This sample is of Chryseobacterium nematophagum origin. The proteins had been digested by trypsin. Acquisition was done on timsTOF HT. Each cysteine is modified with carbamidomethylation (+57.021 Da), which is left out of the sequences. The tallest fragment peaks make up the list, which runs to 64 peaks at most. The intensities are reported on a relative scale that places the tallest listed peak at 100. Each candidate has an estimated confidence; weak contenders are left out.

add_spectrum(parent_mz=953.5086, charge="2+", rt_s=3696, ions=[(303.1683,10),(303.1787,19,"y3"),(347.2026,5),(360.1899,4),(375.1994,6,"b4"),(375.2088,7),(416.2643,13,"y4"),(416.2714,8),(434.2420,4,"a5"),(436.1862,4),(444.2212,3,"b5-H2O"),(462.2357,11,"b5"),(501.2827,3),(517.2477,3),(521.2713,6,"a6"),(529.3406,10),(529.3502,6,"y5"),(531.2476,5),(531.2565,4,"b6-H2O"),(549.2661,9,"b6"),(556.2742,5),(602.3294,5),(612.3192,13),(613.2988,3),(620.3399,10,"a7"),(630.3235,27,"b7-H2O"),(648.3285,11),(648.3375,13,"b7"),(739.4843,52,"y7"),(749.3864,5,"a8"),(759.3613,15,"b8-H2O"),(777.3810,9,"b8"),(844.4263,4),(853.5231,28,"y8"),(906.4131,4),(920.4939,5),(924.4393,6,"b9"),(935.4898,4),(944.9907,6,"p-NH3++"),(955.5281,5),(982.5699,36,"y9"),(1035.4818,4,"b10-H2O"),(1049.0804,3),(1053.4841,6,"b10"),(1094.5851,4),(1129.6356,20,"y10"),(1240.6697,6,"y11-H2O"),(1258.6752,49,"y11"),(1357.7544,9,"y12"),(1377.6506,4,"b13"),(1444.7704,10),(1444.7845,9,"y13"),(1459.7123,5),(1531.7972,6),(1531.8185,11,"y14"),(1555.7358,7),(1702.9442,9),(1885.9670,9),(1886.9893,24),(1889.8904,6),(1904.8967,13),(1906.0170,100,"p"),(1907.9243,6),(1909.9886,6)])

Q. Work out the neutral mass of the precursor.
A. It comes to 1905.003 Da, via (m/z − 1.00728) × 2.

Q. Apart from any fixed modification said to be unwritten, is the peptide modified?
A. None to report.

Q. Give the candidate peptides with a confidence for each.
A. GFGLSSVEFENPLLIGAR (99%)

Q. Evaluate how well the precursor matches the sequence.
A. Calc. m/z 953.5071, error +1.6 ppm.

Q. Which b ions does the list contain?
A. b4, b5, b6, b7, b8, b9, b10 and b13.

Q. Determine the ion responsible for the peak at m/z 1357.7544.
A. You are looking at y12 at m/z 1357.7544, which corresponds to the last 12 residues (VEFENPLLIGAR), charge 1+.

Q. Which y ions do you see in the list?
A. y3, y4, y5, y7, y8, y9, y10, y11, y12, y13 and y14.